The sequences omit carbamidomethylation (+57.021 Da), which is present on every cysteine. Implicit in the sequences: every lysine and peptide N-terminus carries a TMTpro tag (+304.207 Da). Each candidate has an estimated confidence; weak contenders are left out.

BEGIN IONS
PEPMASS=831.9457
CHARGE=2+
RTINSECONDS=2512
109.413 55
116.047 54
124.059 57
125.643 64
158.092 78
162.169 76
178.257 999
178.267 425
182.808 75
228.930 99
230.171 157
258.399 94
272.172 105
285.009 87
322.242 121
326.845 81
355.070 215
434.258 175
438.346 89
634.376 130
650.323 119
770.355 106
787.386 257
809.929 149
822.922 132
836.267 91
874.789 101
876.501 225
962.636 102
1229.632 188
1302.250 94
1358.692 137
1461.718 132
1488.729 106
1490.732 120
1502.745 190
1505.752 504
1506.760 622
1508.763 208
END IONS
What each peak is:
y2 +PR: 272.172
y6: 650.323
y7 +H: 787.386
y11: 1229.632
b1 +E: 434.258
b3 +SL: 634.376
b5 +LE: 876.501
y1-NH3: 158.092
y7-NH3: 770.355
Candidate sequences:
1. ESLLEHYGGTPR [90%]
Modified residues: only the fixed ones | Formula: C67[13C]7H116N18[15N]2O23 | Calculated monoisotopic mass: 1661.8698 Da | Precursor error: +4.3 ppm | Intensity explained: 20% | Residues the ladder does not order: S2-L3, L4-E5, Y7-T10, P11-R12

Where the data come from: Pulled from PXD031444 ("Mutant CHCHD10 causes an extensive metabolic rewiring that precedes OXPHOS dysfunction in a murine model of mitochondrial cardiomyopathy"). Organism: Mus musculus. The sample: material: heart. Digestion enzyme: trypsin. The peptide ions were fragmented by HCD; the mass spectrometer was Orbitrap Fusion Lumos.